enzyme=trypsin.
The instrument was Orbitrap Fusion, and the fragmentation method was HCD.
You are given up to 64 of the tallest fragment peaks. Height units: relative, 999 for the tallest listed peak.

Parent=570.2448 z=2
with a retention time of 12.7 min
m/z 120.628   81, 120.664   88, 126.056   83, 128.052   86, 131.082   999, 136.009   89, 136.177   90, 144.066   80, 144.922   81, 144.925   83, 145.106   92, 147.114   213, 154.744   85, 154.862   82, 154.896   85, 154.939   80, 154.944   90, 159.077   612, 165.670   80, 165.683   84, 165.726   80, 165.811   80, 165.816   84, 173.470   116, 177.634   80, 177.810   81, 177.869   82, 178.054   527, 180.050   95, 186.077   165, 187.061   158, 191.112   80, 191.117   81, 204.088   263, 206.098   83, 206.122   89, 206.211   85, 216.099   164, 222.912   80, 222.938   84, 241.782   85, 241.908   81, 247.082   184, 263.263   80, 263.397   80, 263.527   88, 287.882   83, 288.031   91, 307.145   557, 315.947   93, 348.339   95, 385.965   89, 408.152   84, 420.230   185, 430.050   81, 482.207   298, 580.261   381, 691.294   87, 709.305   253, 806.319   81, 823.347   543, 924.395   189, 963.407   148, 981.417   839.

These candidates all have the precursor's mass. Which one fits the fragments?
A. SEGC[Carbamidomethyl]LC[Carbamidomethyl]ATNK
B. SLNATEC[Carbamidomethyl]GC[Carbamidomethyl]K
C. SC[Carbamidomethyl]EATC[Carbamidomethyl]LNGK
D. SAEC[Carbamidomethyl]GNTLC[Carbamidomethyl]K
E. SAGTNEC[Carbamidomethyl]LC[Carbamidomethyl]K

Choice E, SAGTNEC[Carbamidomethyl]LC[Carbamidomethyl]K.

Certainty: firm, 99%
Assignments: [(147.114, "y1"), (307.145, "y2"), (420.230, "y3"), (580.261, "y4"), (709.305, "y5"), (823.347, "y6"), (924.395, "y7"), (981.417, "y8"), (159.077, "b2"), (216.099, "b3"), (691.294, "y5-H2O"), (806.319, "y6-NH3"), (963.407, "y8-H2O"), (482.207, "y8-H2O 2+"), (131.082, "a2")]